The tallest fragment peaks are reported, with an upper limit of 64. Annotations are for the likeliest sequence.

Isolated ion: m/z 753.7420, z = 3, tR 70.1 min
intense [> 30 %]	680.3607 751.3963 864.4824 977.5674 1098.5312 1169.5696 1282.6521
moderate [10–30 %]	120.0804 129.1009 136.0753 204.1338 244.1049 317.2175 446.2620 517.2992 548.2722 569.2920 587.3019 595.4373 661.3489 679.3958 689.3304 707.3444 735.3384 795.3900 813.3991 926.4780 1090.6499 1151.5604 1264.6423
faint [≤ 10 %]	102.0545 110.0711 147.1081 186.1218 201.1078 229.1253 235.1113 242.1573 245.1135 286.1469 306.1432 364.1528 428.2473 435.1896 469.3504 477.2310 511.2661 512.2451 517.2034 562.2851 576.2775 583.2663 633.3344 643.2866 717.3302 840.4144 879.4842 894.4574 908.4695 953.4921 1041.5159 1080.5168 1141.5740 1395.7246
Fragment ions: {"102.0545": "a1", "129.1009": "y1-H2O", "136.0753": "imm(Y)", "186.1218": "y2-H2O", "204.1338": "y2", "306.1432": "internal-AYA", "317.2175": "y3", "364.1528": "internal-YAE", "428.2473": "y4-H2O", "435.1896": "internal-AYAE", "446.2620": "y4", "477.2310": "internal-YAEL", "517.2992": "y5", "569.2920": "b5-H2O", "576.2775": "b11-H2O(2+)", "587.3019": "b5", "680.3607": "y6", "751.3963": "y7", "795.3900": "b7-H2O", "813.3991": "b7", "864.4824": "y8", "908.4695": "b8-H2O", "926.4780": "b8", "977.5674": "y9", "1041.5159": "b9", "1080.5168": "b10-H2O", "1090.6499": "y10", "1098.5312": "b10", "1141.5740": "a11", "1151.5604": "b11-H2O", "1169.5696": "b11", "1264.6423": "b12-H2O", "1282.6521": "b12", "1395.7246": "b13"}
Proposed sequence: ESLKEPEIDGALILAYAELGK
Posterior probability: 0.99
Elemental formula: C102H167N23O34; Error: -0.2 ppm; Cleavages seen: 14 of 20; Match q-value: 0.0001; Residues whose order the peaks leave open: E1-E5, P6-E7, G20-K21

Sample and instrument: The proteins underwent trypsin digestion.